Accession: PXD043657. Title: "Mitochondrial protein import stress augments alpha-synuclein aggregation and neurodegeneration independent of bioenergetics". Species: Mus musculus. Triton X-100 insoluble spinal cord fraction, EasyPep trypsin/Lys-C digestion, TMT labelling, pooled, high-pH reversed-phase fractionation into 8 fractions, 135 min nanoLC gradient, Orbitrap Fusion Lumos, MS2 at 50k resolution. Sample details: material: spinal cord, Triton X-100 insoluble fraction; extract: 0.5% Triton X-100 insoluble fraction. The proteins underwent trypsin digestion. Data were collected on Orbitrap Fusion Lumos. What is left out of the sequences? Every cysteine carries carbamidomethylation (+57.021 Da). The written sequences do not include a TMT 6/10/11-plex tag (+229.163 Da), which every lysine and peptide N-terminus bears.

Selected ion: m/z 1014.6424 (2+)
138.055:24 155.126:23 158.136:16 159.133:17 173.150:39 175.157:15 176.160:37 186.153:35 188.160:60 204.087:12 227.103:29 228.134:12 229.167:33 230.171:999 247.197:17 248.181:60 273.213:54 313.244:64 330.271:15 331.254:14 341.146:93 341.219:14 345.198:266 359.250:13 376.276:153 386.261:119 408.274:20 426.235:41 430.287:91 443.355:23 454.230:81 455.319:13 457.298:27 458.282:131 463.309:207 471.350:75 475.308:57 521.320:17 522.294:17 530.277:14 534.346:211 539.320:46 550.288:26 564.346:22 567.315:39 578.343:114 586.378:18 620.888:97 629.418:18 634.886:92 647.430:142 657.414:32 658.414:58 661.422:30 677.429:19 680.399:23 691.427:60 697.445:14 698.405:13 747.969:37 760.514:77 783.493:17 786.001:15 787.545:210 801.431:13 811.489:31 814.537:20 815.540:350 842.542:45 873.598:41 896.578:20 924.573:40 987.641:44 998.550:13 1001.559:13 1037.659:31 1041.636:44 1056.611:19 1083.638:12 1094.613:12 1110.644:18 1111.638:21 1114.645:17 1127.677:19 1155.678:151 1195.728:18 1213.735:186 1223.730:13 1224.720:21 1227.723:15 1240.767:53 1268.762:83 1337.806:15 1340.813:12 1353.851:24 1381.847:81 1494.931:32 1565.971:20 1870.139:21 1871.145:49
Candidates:
1. DLKPENLLLASK (0.99)
Modified residues: only the fixed ones | Elemental formula: C84[13C]12H165N18[15N]3O25 | Monoisotopic mass: 2027.2599 Da | Share of listed intensity explained: 73% | Neutral mass: 2027.270 Da | Order not shown by the fragments: P4-E5
Ion assignments:
int(PE)	227.10
int(NL)	228.13
intact tag	230.17
int(PEN)	341.15
int(NLL)	341.22
b1	345.20
y1-NH3	359.25
y1	376.28
a2	430.29
int(LK-CO)	443.36
int(PENL)	454.23
int(KP)	455.32
b2	458.28
y2	463.31
int(LK)	471.35
y3	534.35
int(PENLL)	567.32
b6^2+	578.34
y4-H2O	629.42
b7^2+	634.89
y4	647.43
int(PENLLL)	680.40
b8^2+	691.43
int(LKPE)	697.45
int(KPEN)	698.41
b9^2+	747.97
y5	760.51
b10^2+	783.49
y10^2+	786.00
a3	787.55
b3	815.54
y11^2+	842.54
y6	873.60
y7	987.64
b5	1041.64
a6	1127.68
b6	1155.68
y9-H2O	1195.73
y9	1213.74
a7	1240.77
b7	1268.76
a8	1353.85
b8	1381.85
b9	1494.93
b10	1565.97